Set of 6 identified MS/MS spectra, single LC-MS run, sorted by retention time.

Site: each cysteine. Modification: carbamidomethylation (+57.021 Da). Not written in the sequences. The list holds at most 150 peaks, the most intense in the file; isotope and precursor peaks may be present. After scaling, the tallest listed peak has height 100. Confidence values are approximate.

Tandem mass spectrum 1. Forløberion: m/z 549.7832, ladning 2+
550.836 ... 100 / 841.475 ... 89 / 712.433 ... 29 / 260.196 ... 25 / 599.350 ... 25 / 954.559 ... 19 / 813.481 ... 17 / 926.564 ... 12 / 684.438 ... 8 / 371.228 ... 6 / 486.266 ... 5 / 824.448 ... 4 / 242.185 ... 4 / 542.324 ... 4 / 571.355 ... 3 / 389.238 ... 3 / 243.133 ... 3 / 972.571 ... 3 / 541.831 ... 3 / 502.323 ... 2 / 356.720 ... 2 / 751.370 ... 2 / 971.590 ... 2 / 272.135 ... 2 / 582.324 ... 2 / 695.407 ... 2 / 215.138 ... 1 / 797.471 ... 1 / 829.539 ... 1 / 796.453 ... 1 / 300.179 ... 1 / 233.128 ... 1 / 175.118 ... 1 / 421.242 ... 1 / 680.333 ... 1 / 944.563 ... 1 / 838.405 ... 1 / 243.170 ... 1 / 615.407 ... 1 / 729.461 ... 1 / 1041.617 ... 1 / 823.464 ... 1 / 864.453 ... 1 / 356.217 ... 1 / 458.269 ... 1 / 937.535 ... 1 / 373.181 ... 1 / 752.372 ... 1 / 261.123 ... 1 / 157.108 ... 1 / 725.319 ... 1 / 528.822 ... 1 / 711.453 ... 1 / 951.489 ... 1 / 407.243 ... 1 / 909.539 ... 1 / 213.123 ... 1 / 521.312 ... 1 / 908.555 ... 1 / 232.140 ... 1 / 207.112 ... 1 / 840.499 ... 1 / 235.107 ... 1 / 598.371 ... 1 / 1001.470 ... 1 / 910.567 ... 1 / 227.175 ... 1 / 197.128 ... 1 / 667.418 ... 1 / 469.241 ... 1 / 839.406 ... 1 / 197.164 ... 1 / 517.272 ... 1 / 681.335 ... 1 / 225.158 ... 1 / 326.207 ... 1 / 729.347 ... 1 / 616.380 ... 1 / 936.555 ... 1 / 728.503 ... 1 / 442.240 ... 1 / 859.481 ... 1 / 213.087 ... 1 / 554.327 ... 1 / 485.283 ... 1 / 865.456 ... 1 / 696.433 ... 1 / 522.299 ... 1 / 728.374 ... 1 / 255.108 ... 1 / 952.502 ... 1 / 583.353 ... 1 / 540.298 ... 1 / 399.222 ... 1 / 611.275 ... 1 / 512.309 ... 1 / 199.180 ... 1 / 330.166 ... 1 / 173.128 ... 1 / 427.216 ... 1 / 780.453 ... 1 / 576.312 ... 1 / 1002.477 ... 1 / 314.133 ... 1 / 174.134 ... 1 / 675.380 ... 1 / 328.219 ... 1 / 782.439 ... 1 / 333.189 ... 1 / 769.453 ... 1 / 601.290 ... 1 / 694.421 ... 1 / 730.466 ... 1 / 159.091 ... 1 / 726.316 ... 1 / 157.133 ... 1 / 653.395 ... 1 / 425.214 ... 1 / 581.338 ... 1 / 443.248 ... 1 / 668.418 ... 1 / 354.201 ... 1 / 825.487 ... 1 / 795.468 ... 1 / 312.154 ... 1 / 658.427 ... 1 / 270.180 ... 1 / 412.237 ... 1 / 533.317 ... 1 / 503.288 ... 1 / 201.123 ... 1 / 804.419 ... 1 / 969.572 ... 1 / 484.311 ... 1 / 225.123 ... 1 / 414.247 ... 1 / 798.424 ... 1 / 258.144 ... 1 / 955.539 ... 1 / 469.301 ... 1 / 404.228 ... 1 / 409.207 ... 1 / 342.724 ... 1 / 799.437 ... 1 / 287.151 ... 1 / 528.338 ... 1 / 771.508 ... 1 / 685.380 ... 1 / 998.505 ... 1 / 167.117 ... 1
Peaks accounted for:
- y(1), 175.118
- y(4), 517.272
- y(5), 680.333
- y(6), 751.370
- y(7), 864.453
- y(8), 951.489
- b(2), 235.107
- y(1)-H2O, 157.108
- y(2)-H2O, 272.135
- a(2), 207.112
- y(5) 13C, 681.335
- y(6) 13C, 752.372
- y(7) 13C, 865.456
Best match: FSIAYNLDR [probable, 90%]
Share of listed intensity explained: 2%
Backbone bonds with an ion: 6 of 8
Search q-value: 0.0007
Observed mass: 1097.552 Da

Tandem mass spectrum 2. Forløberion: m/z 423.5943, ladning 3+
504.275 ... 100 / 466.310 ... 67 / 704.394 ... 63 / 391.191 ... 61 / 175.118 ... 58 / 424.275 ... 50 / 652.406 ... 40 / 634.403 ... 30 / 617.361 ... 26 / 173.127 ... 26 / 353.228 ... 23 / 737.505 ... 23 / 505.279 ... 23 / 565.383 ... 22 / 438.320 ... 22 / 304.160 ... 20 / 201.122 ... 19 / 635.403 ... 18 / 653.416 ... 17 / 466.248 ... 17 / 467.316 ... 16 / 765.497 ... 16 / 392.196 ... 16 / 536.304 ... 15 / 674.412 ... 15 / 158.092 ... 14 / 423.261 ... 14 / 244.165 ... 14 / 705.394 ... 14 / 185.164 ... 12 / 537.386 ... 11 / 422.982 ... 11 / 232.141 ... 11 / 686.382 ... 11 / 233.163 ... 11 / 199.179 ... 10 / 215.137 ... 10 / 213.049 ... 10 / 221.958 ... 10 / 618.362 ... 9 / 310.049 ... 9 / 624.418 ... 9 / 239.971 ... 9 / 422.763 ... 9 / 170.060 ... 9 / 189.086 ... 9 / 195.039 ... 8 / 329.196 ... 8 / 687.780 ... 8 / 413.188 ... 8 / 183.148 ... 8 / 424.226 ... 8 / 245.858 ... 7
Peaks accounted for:
- y(1), 175.118
- y(2), 304.160
- y(3), 391.191
- y(4), 504.275
- y(5), 617.361
- y(6), 704.394
- b(3), 353.228
- b(4), 466.310
- b(5), 565.383
- b(6), 652.406
- b(7), 765.497
- y(1)-NH3, 158.092
- y(6)-H2O, 686.382
- b(6)-H2O, 634.403
- a(4), 438.320
- a(5), 537.386
- a(6), 624.418
- a(7), 737.505
- int(SI-CO), 173.127
- int(SI), 201.122
- y(3) 13C, 392.196
- b(4) 13C, 467.316
- y(4) 13C, 505.279
- y(5) 13C, 618.362
- b(6)-H2O 13C, 635.403
- y(6) 13C, 705.394
Best match: RPVIVSILSER [confident, 99%]
Share of listed intensity explained: 70%
Backbone bonds with an ion: 8 of 10
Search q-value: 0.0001
Observed mass: 1267.761 Da

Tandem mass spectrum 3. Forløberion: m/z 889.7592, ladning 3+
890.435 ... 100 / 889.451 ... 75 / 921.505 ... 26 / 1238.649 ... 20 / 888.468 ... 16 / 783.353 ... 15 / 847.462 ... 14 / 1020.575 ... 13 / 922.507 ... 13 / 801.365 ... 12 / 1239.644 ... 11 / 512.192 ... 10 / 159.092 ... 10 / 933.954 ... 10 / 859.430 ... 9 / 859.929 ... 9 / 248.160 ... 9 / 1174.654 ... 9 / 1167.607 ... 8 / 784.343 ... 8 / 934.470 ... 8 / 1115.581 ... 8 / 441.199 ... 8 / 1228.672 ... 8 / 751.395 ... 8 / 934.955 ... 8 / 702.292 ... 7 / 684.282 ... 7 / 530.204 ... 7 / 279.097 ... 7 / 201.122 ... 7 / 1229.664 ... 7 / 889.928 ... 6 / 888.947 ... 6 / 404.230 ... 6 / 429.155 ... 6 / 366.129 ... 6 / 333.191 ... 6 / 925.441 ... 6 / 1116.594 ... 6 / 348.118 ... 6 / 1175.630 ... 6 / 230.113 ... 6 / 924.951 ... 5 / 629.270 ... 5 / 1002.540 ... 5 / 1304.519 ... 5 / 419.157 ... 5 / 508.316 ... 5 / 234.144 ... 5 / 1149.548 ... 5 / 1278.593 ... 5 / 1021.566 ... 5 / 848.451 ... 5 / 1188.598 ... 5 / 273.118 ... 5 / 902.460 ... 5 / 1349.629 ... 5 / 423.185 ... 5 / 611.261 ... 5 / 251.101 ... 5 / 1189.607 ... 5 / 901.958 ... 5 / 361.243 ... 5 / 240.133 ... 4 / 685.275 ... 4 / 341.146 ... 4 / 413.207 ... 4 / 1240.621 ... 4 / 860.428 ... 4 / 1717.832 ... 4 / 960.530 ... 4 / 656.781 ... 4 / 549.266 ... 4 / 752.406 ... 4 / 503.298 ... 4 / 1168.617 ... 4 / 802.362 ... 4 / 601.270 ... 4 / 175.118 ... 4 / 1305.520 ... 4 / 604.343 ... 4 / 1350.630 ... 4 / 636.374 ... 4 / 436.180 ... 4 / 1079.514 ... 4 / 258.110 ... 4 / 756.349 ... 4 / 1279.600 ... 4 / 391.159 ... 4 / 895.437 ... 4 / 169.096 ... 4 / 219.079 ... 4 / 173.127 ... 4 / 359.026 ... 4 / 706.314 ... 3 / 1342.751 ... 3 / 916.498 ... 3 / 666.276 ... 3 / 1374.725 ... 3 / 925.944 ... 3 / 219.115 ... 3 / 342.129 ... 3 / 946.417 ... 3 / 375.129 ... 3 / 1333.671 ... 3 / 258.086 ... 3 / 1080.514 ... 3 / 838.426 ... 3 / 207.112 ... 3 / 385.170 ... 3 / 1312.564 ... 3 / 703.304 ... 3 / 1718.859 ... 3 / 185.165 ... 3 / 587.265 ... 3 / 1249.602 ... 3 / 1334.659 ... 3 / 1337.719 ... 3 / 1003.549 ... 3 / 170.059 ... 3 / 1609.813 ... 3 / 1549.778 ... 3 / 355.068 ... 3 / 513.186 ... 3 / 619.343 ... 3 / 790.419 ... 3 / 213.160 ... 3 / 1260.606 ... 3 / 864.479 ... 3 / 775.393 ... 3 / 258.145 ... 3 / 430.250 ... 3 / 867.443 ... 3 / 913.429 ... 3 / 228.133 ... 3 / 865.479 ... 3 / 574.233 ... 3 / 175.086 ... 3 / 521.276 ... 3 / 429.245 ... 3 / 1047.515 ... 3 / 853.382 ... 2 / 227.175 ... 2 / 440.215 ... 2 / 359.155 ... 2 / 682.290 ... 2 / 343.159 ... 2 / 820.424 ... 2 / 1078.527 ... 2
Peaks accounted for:
- y(2), 248.160
- y(3), 361.243
- y(4), 508.316
- y(5), 636.374
- y(6), 751.395
- y(7), 864.479
- y(8), 921.505
- y(9), 1020.575
- y(10), 1167.607
- y(11), 1238.649
- y(12), 1337.719
- y(15), 1609.813
- y(17)²⁺, 933.954
- b(2), 258.110
- b(3), 359.155
- b(5), 587.265
- b(6), 702.292
- b(7), 801.365
- y(5)-NH3, 619.343
- y(7)-NH3, 847.462
- y(11)-CH4SO, 1174.654
- y(17)-CH4SO²⁺, 901.958
- y(17)-H2O²⁺, 924.951
- y(17)-NH3²⁺, 925.441
- b(3)-H2O, 341.146
- b(3)-NH3, 342.129
- b(4)-H2O, 440.215
- b(4)-NH3, 441.199
- b(6)-H2O, 684.282
- b(6)-NH3, 685.275
- b(7)-H2O, 783.353
- b(7)-NH3, 784.343
- b(12)-H2O, 1312.564
- a(2), 230.113
- int(GNT), 273.118
- int(DQF), 391.159
- int(PCGN), 429.155
- int(PCGNT), 530.204
- int(PCGNTV), 629.270
- y(6) 13C, 752.406
- b(7) 13C, 802.362
- y(7) 13C, 865.479
- y(17)-CH4SO²⁺ 13C, 902.460
- y(8) 13C, 922.507
- y(17)-NH3²⁺ 13C, 925.944
- y(10) 13C, 1168.617
- y(11) 13C, 1239.644
Best match: QETVEDVPCGNTVAM[+15.9949]VGLDQFITK [confident, 99%]
Share of listed intensity explained: 34%
Backbone bonds with an ion: 17 of 23
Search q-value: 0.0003
Observed mass: 2666.256 Da

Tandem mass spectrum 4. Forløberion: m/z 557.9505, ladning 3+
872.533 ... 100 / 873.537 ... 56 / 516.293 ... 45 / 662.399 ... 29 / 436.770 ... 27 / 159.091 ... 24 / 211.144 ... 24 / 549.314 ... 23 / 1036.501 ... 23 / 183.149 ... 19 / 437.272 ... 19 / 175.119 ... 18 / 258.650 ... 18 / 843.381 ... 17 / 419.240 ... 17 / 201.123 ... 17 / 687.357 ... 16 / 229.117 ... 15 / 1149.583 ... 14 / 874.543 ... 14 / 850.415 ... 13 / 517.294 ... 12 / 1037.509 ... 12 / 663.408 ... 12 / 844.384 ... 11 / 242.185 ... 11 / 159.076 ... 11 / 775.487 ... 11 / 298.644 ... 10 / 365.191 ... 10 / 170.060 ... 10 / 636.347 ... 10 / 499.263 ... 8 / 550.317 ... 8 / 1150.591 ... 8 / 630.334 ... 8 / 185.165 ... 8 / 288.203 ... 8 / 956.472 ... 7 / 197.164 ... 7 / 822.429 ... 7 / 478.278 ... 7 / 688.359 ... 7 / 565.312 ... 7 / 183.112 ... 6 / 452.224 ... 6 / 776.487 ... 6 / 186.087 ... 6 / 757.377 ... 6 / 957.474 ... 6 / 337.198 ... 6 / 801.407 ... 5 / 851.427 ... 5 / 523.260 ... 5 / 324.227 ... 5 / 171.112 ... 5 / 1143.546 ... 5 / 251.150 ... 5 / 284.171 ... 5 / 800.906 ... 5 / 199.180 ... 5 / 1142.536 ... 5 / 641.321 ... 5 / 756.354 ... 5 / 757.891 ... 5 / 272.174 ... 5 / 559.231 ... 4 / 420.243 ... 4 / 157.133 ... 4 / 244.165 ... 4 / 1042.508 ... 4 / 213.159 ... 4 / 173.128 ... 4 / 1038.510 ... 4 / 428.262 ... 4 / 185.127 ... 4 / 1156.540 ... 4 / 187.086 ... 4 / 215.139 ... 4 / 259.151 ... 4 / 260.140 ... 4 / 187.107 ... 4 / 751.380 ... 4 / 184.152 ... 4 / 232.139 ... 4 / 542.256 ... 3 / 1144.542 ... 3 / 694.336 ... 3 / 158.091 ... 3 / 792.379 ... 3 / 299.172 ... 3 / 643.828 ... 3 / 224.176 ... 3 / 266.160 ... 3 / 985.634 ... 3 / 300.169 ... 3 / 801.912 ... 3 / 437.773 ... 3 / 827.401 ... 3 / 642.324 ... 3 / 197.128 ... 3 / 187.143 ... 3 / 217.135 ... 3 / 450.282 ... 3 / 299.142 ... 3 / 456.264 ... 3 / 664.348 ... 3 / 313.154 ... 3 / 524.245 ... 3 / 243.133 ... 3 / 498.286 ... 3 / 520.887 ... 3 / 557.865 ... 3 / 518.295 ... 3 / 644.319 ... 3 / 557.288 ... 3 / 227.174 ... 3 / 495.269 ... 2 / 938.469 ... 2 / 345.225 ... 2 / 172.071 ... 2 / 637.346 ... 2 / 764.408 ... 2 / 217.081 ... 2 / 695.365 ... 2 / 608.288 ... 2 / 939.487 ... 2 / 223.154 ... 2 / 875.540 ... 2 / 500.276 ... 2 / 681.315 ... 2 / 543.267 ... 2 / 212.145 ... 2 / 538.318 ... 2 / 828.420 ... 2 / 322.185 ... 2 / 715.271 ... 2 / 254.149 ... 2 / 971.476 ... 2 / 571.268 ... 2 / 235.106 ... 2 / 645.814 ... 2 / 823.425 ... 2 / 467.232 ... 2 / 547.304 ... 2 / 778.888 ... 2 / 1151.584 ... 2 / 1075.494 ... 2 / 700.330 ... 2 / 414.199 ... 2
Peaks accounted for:
- y(1), 175.119
- y(2), 322.185
- y(3), 419.240
- y(4), 516.293
- y(4)²⁺, 258.650
- y(5), 630.334
- y(6), 687.357
- y(7), 850.415
- y(8), 1036.501
- y(9), 1149.583
- y(10)²⁺, 643.828
- y(13)²⁺, 757.377
- y(14)²⁺, 800.906
- b(2), 159.076
- b(6), 523.260
- b(7), 636.347
- b(8), 822.429
- b(10), 1042.508
- b(11), 1156.540
- y(1)-NH3, 158.091
- y(4)-NH3, 499.263
- y(14)-NH3²⁺, 792.379
- a(6), 495.269
- int(GGLH), 365.191
- int(LHLW), 550.317
- immonium W, 159.091
- y(4)²⁺ 13C, 259.151
- y(3) 13C, 420.243
- y(4) 13C, 517.294
- y(4) 13C2, 518.295
- b(7) 13C, 637.346
- y(6) 13C, 688.359
- y(14)²⁺ 13C, 801.407
- y(14)²⁺ 13C2, 801.912
- y(8) 13C, 1037.509
- y(8) 13C2, 1038.510
- y(9) 13C, 1150.591
- y(9) 13C2, 1151.584
Best match: ASGGLHLWYGNPPFR [confident, 99%]
Share of listed intensity explained: 32%
Backbone bonds with an ion: 12 of 14
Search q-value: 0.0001
Observed mass: 1670.830 Da

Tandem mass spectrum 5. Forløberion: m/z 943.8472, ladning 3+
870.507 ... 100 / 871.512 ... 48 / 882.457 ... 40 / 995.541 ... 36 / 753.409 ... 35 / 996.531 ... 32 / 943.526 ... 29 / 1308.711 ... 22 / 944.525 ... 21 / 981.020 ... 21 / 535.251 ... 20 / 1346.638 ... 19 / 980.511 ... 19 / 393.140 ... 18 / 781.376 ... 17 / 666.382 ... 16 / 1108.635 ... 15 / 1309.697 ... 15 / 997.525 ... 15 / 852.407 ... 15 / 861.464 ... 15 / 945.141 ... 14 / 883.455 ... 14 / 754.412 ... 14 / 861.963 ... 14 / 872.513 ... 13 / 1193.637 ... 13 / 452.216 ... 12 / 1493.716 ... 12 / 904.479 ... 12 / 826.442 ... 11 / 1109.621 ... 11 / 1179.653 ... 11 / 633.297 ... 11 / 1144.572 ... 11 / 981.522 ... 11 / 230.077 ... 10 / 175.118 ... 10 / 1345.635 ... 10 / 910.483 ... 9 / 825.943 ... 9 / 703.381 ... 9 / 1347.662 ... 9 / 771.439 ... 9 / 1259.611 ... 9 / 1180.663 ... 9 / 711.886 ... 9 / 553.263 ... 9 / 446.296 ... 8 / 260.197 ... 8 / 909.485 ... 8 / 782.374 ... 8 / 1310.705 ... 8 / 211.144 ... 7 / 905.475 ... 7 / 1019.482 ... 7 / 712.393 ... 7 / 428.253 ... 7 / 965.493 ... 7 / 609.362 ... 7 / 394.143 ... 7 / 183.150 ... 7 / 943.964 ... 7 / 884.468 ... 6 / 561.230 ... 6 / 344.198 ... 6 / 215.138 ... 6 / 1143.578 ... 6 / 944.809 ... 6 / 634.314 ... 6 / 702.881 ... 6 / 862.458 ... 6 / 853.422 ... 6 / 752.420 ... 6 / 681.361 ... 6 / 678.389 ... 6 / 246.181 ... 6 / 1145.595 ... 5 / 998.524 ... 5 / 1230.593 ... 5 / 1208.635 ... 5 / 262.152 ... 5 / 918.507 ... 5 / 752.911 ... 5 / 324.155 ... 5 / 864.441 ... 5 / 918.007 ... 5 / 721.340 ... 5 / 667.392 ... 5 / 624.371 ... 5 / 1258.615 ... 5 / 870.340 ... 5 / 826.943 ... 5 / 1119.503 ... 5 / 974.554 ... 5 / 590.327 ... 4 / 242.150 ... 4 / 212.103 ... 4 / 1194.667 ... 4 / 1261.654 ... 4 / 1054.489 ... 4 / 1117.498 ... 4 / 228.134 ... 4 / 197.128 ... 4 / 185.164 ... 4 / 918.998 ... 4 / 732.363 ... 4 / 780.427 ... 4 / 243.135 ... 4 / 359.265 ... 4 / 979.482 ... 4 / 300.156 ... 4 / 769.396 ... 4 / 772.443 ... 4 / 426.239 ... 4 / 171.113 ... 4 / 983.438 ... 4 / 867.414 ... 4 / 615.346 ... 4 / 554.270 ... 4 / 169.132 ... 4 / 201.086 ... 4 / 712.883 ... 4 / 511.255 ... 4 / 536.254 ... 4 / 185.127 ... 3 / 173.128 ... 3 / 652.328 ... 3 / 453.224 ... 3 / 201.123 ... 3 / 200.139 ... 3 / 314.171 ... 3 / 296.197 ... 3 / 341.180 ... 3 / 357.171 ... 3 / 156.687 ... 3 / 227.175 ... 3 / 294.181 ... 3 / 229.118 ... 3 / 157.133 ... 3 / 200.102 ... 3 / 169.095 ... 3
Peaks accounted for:
- y(2), 246.181
- y(3), 359.265
- y(4), 446.296
- y(5), 609.362
- y(6), 666.382
- y(7), 753.409
- y(8), 882.457
- y(9), 995.541
- y(10), 1108.635
- y(11), 1179.653
- y(11)²⁺, 590.327
- y(12), 1308.711
- y(18)²⁺, 980.511
- b(4), 428.253
- b(6), 624.371
- b(7), 771.439
- b(8), 870.507
- b(11), 1193.637
- b(13)²⁺, 711.886
- b(15)²⁺, 825.943
- b(16)²⁺, 861.464
- b(17)²⁺, 918.007
- b(18)²⁺, 974.554
- y(4)-NH3²⁺, 215.138
- y(8)-H2O, 864.441
- b(2)-NH3, 169.095
- b(13)-H2O²⁺, 702.881
- b(13)-NH3²⁺, 703.381
- b(14)-H2O²⁺, 752.420
- b(14)-NH3²⁺, 752.911
- b(17)-NH3²⁺, 909.485
- int(AL-CO), 157.133
- int(PV-CO), 169.132
- int(TV-CO), 173.128
- int(LP-CO), 183.150
- int(AL), 185.127
- int(PV), 197.128
- int(EA), 201.086
- int(TV), 201.123
- int(LP), 211.144
- int(LL), 227.175
- int(VE), 229.118
- int(EL), 243.135
- int(VPP), 294.181
- int(GEL), 300.156
- int(EAL), 314.171
- int(PPE), 324.155
- int(PVF), 344.198
- int(PPEQ), 452.216
- int(PPEQT), 553.263
- int(PPEQTV), 652.328
- int(PPEQT) 13C, 554.270
- b(13)²⁺ 13C, 712.393
- y(7) 13C, 754.412
- b(7) 13C, 772.443
- b(15)²⁺ 13C, 826.442
- b(15)²⁺ 13C2, 826.943
- b(16)²⁺ 13C, 861.963
- b(16)²⁺ 13C2, 862.458
- b(8) 13C, 871.512
- b(8) 13C2, 872.513
- y(8) 13C, 883.455
- b(17)²⁺ 13C, 918.507
- y(18)²⁺ 13C, 981.020
- y(18)²⁺ 13C2, 981.522
- y(11) 13C, 1180.663
Best match: KGELPVFVPPEQTVEALLESGYSLVK [confident, 99%]
Share of listed intensity explained: 55%
Backbone bonds with an ion: 17 of 25
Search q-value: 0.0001
Observed mass: 2828.520 Da

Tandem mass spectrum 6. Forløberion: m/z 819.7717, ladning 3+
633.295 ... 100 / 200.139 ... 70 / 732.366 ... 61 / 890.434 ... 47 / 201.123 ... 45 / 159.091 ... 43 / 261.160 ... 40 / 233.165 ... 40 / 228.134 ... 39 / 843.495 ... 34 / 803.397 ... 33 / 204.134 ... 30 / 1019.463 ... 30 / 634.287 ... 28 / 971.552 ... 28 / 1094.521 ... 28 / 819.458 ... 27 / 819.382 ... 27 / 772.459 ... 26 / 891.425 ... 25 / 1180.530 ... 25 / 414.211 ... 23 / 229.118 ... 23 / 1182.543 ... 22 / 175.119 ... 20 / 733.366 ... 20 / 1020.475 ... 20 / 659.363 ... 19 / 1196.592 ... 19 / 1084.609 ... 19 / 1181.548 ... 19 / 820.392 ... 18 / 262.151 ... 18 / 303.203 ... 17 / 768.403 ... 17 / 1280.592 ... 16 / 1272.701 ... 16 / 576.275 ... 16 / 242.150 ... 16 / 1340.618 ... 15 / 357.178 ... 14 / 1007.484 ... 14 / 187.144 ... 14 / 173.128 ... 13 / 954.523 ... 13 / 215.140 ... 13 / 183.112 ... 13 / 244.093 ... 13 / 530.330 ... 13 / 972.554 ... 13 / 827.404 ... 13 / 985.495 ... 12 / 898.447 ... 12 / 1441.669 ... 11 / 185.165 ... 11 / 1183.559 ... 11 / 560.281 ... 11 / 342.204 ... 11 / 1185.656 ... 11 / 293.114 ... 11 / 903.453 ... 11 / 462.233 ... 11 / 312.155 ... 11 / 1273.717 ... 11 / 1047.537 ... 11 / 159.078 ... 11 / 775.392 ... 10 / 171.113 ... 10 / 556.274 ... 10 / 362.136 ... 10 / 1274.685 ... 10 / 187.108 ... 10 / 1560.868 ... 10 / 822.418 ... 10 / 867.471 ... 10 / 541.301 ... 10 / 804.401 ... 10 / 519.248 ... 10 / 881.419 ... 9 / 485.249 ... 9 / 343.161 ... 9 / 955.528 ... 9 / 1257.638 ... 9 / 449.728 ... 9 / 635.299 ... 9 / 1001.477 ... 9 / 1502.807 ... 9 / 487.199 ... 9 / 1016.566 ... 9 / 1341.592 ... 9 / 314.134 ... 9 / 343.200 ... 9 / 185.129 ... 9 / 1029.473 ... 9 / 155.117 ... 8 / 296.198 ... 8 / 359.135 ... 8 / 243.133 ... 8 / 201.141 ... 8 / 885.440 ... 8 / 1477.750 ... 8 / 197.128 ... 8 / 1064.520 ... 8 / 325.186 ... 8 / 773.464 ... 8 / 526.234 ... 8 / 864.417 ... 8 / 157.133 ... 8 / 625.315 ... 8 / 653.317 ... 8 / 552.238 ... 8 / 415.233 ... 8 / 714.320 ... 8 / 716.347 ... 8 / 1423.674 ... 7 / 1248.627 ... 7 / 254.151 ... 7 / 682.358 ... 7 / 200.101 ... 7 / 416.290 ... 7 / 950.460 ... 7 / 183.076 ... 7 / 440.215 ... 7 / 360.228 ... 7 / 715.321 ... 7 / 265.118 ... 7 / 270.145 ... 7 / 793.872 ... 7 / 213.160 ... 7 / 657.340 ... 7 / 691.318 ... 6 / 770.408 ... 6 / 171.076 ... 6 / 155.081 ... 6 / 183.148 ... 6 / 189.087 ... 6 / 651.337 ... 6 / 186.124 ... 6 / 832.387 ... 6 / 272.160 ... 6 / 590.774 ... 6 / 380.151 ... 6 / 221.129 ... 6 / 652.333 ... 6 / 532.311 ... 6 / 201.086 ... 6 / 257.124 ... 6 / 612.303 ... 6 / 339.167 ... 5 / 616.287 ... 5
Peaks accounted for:
- y(2), 204.134
- y(3), 303.203
- y(4), 416.290
- y(5), 530.330
- y(6), 659.363
- y(7), 772.459
- y(8), 843.495
- y(9), 971.552
- y(12), 1272.701
- b(2), 228.134
- b(3), 414.211
- b(4), 485.249
- b(6), 714.320
- b(7), 827.404
- b(8), 898.447
- y(2)-H2O, 186.124
- y(2)-NH3, 187.108
- y(9)-NH3, 954.523
- b(8)-NH3, 881.419
- a(2), 200.139
- int(LAS-H2O), 254.151
- int(LAS), 272.160
- int(TLQ-H2O), 325.186
- int(LEN-H2O), 339.167
- int(NDL), 343.161
- int(TLQ), 343.200
- int(LEN), 357.178
- immonium W, 159.091
- a(2) 13C, 201.141
- b(6) 13C, 715.321
- y(7) 13C, 773.464
- y(9)-NH3 13C, 955.528
- y(9) 13C, 972.554
Best match: NIWANDLASSLSTLQALENIVGK [confident, 99%]
Share of listed intensity explained: 26%
Backbone bonds with an ion: 15 of 22
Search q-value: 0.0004
Observed mass: 2456.293 Da

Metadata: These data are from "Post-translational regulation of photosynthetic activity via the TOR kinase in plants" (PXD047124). Sample species: Nicotiana benthamiana. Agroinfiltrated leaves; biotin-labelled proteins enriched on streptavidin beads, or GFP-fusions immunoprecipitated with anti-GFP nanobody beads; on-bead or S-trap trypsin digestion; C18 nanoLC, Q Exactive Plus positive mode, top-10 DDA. Conditions of this sample: material: leaf; treatment: biotin labelling; time: 2 h; extract: streptavidin enrichment of biotinylated proteins. The sample was digested using trypsin. Fragmentation type: HCD.